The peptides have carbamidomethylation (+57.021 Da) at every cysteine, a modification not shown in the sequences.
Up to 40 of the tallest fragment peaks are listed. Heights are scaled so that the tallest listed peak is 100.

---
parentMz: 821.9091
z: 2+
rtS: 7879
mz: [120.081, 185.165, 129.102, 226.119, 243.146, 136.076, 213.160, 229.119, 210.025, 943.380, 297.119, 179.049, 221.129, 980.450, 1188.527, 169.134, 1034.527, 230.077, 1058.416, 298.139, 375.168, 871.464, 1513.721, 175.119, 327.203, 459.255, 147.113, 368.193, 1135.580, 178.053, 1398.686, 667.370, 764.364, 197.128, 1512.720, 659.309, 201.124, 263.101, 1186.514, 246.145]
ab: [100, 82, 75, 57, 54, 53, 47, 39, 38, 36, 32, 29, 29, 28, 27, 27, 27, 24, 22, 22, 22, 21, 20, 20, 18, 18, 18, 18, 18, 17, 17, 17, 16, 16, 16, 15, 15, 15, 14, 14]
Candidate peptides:
* LVNKPN(+0.98)GFYTFDNL (prob. 95%)
Modified residues: deamidation on N6 | Formula: C77H111N17O23 | Precursor mass error: -0.1 ppm | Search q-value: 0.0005 | Taxon: Staphylococcus aureus | Stretches of unproven order: L1-V2, P5-N6, G7-F8, F11-D12, N13-L14
Assignments: 120.081 Imm-F, 185.165 a2, 243.146 internal-NK, 136.076 Imm-Y, 213.160 b2, 229.119 y2-NH3, 1188.527 y10, 1034.527 b9, 230.077 internal-DN, 871.464 b8, 1513.721 y13-NH3 M+1, 327.203 b3, 1135.580 b10, 667.370 b6, 1512.720 y13-NH3, 263.101 internal-FD, 246.145 y2

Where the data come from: The sample was taken from Staphylococcus aureus. Sample conditions: material: cytoplasmic proteins; method: label-free nanoLC-MS/MS. Proteolytic enzyme: trypsin.